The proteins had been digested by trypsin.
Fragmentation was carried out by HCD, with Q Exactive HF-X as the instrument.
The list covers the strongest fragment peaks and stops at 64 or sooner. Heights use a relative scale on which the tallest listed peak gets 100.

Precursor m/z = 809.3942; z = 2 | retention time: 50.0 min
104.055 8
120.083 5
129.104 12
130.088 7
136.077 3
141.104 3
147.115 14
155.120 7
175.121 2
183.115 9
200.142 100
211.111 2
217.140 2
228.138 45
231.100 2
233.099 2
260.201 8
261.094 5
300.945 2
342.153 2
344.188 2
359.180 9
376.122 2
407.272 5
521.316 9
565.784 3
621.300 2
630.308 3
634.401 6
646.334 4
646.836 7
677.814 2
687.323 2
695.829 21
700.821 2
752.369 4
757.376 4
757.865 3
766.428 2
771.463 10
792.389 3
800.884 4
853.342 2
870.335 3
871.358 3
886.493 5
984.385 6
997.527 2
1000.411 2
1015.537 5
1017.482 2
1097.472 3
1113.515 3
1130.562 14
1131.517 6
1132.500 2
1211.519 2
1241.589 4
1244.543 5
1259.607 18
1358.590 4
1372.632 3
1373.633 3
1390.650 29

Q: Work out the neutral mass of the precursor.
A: Applying (m/z − 1.00728) × 2 yields 1616.774 Da.

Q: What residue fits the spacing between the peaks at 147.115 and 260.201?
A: The observed gap, 113.086, agrees with the residue mass of leucine or isoleucine (L/I), 113.084.

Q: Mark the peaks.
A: y1 +K (147.115), y2 +L (260.201), y3 +F (407.272), y4 +N (521.316), y5 +L (634.401), y6 +H (771.463), y7 +D (886.493), y8 +E (1015.537), y9 +D (1130.562), y9(2+) (565.784), y10 +E (1259.607), y10(2+) (630.308), y11 +M (1390.650), y11(2+) (695.829), y12(2+) +I (752.369), b2 +NI (228.138), b3 +M (359.180), b8 (984.385), b9 +L (1097.472), b10 +N (1211.519), b11 +F (1358.590), y1-H2O (129.104), y1-NH3 (130.088), y8-H2O (997.527), y10-H2O (1241.589), y10-H2O(2+) (621.300), y11-H2O (1372.632), y11-NH3 (1373.633), b2-NH3 (211.111), b3-NH3 (342.153), a2 (200.142), precursor-NH3(2+) (800.884), int. ME-CO (233.099), int. ME (261.094), int. MED (376.122), immonium M (104.055), immonium F (120.083)

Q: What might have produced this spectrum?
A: NIMEDEDHLNFLK, 0.99

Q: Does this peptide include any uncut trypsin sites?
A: Zero missed sites.

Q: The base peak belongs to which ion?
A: The ion at m/z 200.142 is a2, corresponding to the first 2 residues (NI), charge 1+, minus CO.

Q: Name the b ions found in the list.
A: b2, b3, b8, b9, b10 and b11.

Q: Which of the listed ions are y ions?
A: y1, y2, y3, y4, y5, y6, y7, y8, y9, y10, y11 and y12.